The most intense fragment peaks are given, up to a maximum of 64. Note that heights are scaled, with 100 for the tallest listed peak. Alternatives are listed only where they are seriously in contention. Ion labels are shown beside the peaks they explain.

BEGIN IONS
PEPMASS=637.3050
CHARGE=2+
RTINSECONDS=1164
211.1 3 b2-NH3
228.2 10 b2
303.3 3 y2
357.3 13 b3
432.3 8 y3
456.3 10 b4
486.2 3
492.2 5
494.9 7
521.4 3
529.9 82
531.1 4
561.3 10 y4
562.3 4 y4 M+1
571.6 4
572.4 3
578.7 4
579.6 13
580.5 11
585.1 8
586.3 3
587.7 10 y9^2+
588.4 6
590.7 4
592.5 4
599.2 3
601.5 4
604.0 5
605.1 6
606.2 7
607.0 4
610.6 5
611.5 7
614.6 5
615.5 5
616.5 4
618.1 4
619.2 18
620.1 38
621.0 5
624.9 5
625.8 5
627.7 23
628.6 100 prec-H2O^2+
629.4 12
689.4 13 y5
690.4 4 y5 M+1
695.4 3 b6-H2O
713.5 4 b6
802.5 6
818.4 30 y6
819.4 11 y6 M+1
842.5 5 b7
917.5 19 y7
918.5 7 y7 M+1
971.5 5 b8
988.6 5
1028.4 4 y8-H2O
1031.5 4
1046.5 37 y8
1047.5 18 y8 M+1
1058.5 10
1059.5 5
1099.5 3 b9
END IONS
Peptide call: VQEVEQEEQR
Probability: 99%
Mods: none
Calculated mass: 1272.5946 Da
Precursor error: +0.7 ppm
Share of listed intensity explained: 48%
Bond coverage: 9 of 9
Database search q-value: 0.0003
Measured neutral mass: 1272.595 Da
Stretches of unproven order: none

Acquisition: This one is from Magallana gigas. Cleavage enzyme: trypsin. The method of fragmentation was CID. Fragments were measured at unit resolution, so match them within 0.5 m/z.